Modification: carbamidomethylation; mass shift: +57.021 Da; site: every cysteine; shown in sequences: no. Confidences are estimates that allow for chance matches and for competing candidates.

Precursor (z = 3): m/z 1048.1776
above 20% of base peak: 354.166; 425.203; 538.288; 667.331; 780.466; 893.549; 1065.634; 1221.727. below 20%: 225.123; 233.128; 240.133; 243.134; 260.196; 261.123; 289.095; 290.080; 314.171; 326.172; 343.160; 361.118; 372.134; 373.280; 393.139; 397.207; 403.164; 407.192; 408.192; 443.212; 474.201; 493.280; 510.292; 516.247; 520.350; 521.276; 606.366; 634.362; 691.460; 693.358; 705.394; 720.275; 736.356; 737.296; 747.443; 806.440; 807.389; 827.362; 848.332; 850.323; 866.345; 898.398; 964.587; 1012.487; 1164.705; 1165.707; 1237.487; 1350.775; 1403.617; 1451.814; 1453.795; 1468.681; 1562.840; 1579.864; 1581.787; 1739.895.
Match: [Gln->pyro-Glu]-QIEALECAYDNLCQTEGVTALPYFLIK [near certain]
Calculated mass: 3141.5039 Da
Mass error: +2.3 ppm
Matched intensity: 88%
Bonds covered: 20 of 26
Protein match: Ubiquitin-like modifier-activating enzyme ATG7 (ATG7, O95352)
Protein positions: 176-202
Residues the ladder does not order: Q1-I2, Y9-L12, P22-Y23, I26-K27
Peak labels: 260.196 y(2), 373.280 y(3), 520.350 y(4), 780.466 y(6), 893.549 y(7), 964.587 y(8), 1065.634 y(9), 1164.705 y(10), 1221.727 y(11), 1350.775 y(12), 1451.814 y(13), 1579.864 y(14), 1739.895 y(15), 225.123 b(2), 354.166 b(3), 425.203 b(4), 538.288 b(5), 667.331 b(6), 827.362 b(7), 898.398 b(8), 1403.617 b(12), 1562.840 y(14)-NH3, 407.192 b(4)-H2O, 326.172 a(3), 397.207 a(4), 510.292 a(5), 233.128 internal PY-CO, 243.134 internal IE, 261.123 internal PY, 289.095 internal CQ, 290.080 internal EC, 314.171 internal IEA, 343.160 internal DNL, 361.118 internal ECA, 393.139 internal YDN, 403.164 internal LEC, 408.192 internal PYF, 443.212 internal EALE, 474.201 internal ALEC, 521.276 internal LPYF, 634.362 internal PYFLI, 1165.707 y(10) isotope

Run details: The analysed material came from Homo sapiens. The sample: material: high-grade serous ovarian tumour tissue; clinical group: high-grade serous ovarian cancer. The protease here was trypsin. The technique used to fragment the peptides was HCD.